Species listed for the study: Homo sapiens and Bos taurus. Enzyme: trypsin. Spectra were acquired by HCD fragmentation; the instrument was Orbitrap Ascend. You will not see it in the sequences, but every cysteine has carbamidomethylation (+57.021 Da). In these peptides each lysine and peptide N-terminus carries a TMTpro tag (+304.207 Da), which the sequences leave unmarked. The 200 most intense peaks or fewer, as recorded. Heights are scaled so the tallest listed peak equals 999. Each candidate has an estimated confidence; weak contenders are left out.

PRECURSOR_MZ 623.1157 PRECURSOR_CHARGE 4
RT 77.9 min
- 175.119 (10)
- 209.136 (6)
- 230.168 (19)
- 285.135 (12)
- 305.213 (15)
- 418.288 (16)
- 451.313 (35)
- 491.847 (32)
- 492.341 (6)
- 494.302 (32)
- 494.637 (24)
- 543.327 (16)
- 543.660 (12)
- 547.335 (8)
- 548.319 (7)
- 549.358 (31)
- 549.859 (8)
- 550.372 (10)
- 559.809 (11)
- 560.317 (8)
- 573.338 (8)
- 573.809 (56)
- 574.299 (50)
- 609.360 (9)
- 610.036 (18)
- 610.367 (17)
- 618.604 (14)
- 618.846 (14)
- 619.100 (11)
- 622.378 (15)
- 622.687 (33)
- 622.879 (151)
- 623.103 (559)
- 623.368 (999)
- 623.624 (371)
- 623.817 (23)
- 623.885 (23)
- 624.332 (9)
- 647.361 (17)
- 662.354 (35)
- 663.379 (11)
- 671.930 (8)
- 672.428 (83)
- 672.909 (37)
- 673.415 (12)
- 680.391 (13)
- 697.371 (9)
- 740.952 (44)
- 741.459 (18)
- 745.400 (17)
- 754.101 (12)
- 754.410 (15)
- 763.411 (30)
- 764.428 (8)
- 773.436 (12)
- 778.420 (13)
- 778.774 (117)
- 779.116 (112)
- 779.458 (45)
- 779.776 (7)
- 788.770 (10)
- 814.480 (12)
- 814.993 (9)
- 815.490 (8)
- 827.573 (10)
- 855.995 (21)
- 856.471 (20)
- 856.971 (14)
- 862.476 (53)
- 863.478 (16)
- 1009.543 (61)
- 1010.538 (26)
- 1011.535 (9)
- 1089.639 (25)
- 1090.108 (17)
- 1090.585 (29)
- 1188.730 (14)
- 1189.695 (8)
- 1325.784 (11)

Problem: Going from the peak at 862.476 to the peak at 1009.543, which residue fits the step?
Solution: Taking the difference yields 147.067, in agreement with phenylalanine (F), residue mass 147.068.

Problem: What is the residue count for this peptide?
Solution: 13 residues in total.

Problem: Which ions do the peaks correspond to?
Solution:
  451.313 y1
  491.847 y3^2
  549.358 y4^2
  672.428 y6^2
  740.952 y7^2
  494.302 y7^3
  814.480 y8^2
  543.327 y8^3
  610.036 y10^3
  418.288 b1
  547.335 b2
  662.354 b3
  763.411 b4
  862.476 b5
  1009.543 b6
  573.809 b7^2
  647.361 b11^3
  680.391 b12^3
  745.400 b4-H2O
  618.604 p-H2O^4
  618.846 p-NH3^4
  285.135 int. FH
  305.213 tag ion
  494.637 y7^3 M+1
  543.660 y8^3 M+1
  549.859 y4^2 M+1
  610.367 y10^3 M+1
  619.100 p-NH3^4 M+1
  741.459 y7^2 M+1
  863.478 b5 M+1
  1010.538 b6 M+1
  1011.535 b6 M+2

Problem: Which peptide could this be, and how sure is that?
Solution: IEDTVFHVFDKVK
Probability: 0.99
Could also be: -

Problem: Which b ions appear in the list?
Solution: b1, b2, b3, b4, b5, b6, b7, b11 and b12.

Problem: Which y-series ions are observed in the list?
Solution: y1, y3, y4, y6, y7, y8 and y10.

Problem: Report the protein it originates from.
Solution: Exosome complex exonuclease RRP44 (DIS3, Q9Y2L1, Homo sapiens), residues 896 to 908 (not unique: other genes encoding it, 1).

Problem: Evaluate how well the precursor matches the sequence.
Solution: We calculate m/z 623.1201, so the error is -7.0 ppm.